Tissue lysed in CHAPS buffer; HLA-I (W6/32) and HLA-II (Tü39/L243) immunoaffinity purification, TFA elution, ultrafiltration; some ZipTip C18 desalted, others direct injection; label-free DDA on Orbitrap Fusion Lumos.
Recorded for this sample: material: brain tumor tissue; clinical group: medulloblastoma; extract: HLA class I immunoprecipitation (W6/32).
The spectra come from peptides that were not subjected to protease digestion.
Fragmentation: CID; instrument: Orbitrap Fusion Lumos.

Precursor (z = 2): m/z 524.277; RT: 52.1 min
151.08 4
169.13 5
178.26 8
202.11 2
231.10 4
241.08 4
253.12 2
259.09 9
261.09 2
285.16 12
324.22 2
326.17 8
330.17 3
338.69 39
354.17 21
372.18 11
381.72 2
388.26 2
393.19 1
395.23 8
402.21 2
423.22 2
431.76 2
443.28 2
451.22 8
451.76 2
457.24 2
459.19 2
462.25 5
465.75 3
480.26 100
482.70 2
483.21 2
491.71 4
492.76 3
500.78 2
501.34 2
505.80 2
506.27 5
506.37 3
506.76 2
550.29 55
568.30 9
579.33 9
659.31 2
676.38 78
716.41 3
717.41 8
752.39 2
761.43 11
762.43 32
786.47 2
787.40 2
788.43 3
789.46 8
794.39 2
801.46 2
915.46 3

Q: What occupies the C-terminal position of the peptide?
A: It is leucine or isoleucine (L/I).

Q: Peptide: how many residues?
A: It has 9 residues.

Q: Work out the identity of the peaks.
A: y4 = 480.26 | y5 +V = 579.33 | y6 +P = 676.38 | y6++ = 338.69 | y7 +L = 789.46 | y7++ = 395.23 | b2 +EE = 259.09 | b3 +L = 372.18 | b5 +PV = 568.30 | y4-H2O = 462.25 | b2-H2O = 241.08 | b3-H2O = 354.17 | b4-H2O = 451.22 | b5-H2O = 550.29 | a2 = 231.10

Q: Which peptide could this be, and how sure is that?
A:
  EELPVPHNI 0.99